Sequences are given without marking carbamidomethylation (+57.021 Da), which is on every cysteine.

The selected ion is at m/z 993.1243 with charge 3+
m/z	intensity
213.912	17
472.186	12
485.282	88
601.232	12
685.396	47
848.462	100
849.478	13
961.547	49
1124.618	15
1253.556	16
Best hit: GVGASTAVTCYDAPQMDEYLYSIPAAAR (prob. 60%); alternatively other (prob. 40%)
Observed mass: 2976.351 Da
Labelled peaks: {"472.186": "internal-PQMD", "485.282": "y5", "601.232": "internal-PQMDE", "685.396": "y7", "848.462": "y8", "961.547": "y9", "1124.618": "y10", "1253.556": "b13"}

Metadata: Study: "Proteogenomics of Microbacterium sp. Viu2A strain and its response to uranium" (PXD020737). Taxon: Microbacterium sp. Recorded for this sample: strain: Viu2A. Digestion was done with trypsin. MS instrument: Q Exactive HF.